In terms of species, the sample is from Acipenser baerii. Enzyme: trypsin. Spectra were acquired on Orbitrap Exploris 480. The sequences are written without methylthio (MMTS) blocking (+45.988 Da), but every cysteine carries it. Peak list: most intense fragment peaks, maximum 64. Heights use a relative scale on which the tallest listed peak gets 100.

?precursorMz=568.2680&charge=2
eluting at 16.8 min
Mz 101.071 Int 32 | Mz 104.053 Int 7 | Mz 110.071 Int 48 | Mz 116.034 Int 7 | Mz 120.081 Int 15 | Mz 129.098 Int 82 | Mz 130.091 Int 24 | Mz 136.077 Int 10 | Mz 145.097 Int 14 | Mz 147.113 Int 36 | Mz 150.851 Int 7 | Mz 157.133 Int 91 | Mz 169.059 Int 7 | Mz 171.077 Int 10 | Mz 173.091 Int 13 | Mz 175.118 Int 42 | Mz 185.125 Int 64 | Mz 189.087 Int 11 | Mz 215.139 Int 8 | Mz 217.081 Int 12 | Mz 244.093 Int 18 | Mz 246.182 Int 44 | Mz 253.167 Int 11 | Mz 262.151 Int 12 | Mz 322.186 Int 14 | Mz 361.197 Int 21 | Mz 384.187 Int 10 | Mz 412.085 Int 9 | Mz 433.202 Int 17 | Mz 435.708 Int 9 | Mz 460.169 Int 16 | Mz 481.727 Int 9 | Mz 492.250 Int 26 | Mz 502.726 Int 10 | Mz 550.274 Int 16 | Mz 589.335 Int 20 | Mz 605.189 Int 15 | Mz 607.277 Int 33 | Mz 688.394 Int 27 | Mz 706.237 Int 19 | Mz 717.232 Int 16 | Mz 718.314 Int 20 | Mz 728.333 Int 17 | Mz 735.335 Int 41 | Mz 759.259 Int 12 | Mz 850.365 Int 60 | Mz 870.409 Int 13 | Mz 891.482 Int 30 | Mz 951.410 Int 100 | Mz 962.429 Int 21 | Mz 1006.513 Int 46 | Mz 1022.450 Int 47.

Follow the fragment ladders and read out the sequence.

The precursor is at m/z 568.2680, its charge is 2+, and its neutral mass is 1134.521 Da.

y-ion series, C-terminus onward, starting at 19.018 (water plus a proton):
y1 147.113: +128.095 = K
y2 246.182: +99.069 = V
y4 492.250: +246.068 = a gap that may be C(+45.99) + P, or D + M (this step gives no order)
y5 607.277: +115.027 = D
y6 735.335: +128.058 = Q
y7 850.365: +115.030 = D
y8 951.410: +101.045 = T
y9 1022.450: +71.040 = A
Gap from the last y ion to MH+: 113.08 = L/I

Result: LATDQD[246.068]VK, incomplete where a mass is shown. L = Leu or Ile.

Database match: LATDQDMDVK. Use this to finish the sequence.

Gap 246.068 -> MD (246.067)
The whole peptide comes to 1134.523 Da, against 1134.521 measured.

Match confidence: 99%
Peaks accounted for:
951.410 → y8
157.133 → a2
850.365 → y7
1022.450 → y9
246.182 → y2
735.335 → y6
147.113 → y1
607.277 → y5
101.071 → Q immonium
492.250 → y4
718.314 → y6-NH3
244.093 → internal DQ
460.169 → internal TDQD
145.097 → internal AT-CO
173.091 → internal AT
217.081 → internal TD
189.087 → internal TD-CO
502.726 → y9-H2O++
104.053 → M immonium